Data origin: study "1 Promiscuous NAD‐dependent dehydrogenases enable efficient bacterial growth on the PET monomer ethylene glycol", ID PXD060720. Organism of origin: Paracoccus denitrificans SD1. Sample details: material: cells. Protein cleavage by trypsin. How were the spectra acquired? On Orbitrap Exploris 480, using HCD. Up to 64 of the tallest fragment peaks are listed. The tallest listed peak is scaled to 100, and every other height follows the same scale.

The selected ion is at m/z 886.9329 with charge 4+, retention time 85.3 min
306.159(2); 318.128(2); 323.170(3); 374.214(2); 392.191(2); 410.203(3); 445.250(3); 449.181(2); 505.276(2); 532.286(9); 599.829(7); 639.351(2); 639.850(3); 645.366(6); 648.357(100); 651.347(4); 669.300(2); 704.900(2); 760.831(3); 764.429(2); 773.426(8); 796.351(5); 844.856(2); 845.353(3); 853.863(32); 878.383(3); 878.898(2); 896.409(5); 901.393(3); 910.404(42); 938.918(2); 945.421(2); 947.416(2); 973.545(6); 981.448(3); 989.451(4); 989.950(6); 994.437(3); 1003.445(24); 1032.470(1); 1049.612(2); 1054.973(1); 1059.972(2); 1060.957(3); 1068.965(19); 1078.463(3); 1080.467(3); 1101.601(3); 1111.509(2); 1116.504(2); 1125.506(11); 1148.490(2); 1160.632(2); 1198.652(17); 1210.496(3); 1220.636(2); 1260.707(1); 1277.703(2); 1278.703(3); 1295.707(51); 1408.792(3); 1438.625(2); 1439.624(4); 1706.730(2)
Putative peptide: GGPMTSGHASHQSGLDADIWMLPPQSLQLSAAQR 90%
Molecular formula: C151H238N46O49S2
Precursor mass error: +1.1 ppm
Backbone bonds with an ion: 15 of 33
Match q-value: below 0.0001
From protein: Murein endopeptidase, Metallo peptidase, MEROPS family M74 (Pden_2659, A1B5F2)
Residues: 112-145
Observed mass: 3543.702 Da
Fragment assignments:
306.159(2) "none"; 318.128(2) "internal WM"; 323.170(3) "internal PPQ"; 374.214(2) "y3"; 392.191(2) "none"; 410.203(3) "internal PPQS"; 445.250(3) "y4"; 449.181(2) "none"; 505.276(2) "none"; 532.286(9) "y5"; 599.829(7) "y11++"; 639.351(2) "y12-H2O++"; 639.850(3) "y12-NH3++"; 645.366(6) "y6"; 648.357(100) "y12++"; 651.347(4) "internal PPQSLQ"; 669.300(2) "b20+++"; 704.900(2) "y13++"; 760.831(3) "b16++"; 764.429(2) "none"; 773.426(8) "y7"; 796.351(5) "none"; 844.856(2) "b18-H2O++"; 845.353(3) "b18-NH3++"; 853.863(32) "b18++"; 878.383(3) "none"; 878.898(2) "none"; 896.409(5) "none"; 901.393(3) "b19-H2O++"; 910.404(42) "b19++"; 938.918(2) "none"; 945.421(2) "none"; 947.416(2) "none"; 973.545(6) "y9"; 981.448(3) "none"; 989.451(4) "none"; 989.950(6) "none"; 994.437(3) "b20-H2O++"; 1003.445(24) "b20++"; 1032.470(1) "none"; 1049.612(2) "none"; 1054.973(1) "none"; 1059.972(2) "none"; 1060.957(3) "none"; 1068.965(19) "b21++"; 1078.463(3) "none"; 1080.467(3) "none"; 1101.601(3) "y10"; 1111.509(2) "none"; 1116.504(2) "b22-H2O++"; 1125.506(11) "b22++"; 1148.490(2) "b12"; 1160.632(2) "none"; 1198.652(17) "y11"; 1210.496(3) "none"; 1220.636(2) "none"; 1260.707(1) "none"; 1277.703(2) "y12-H2O"; 1278.703(3) "y12-H2O 13C"; 1295.707(51) "y12"; 1408.792(3) "y13"; 1438.625(2) "none"; 1439.624(4) "none"; 1706.730(2) "b18"